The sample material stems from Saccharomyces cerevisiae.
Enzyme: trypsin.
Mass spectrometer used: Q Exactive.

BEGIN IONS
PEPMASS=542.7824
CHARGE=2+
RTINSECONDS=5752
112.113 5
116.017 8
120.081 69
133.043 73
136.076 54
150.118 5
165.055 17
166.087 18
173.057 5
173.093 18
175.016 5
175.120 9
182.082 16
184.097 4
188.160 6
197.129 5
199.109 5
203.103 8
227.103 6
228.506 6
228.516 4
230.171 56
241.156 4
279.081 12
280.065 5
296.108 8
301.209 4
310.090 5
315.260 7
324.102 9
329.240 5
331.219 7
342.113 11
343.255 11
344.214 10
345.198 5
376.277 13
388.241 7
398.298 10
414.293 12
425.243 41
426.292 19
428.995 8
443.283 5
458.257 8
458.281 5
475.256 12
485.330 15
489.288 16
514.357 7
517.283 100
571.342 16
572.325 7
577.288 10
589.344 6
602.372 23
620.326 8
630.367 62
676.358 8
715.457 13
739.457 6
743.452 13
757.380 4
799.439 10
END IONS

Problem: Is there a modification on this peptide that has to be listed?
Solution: Yes, it bears a TMT 6/10/11-plex tag on the N-terminus and carbamidomethylation on C6.

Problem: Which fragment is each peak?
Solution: 133.043 -> imm. C(cam), 136.076 -> imm. Y, 182.082 -> y1, 230.171 -> cleaved tag, 324.102 -> y2-H2O, 331.219 -> b1, 342.113 -> y2, 388.241 -> b2, 489.288 -> a3, 517.283 -> b3, 602.372 -> a4, 630.367 -> b4, 715.457 -> a5, 743.452 -> b5

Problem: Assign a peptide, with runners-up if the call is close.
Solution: [TMT6plex]-TGELLC[Carbamidomethyl]Y, 0.99

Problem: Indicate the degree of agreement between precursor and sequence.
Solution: With a calculated m/z of 542.7809, the error comes to +2.7 ppm.

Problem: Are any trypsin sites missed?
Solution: Missed sites: 0.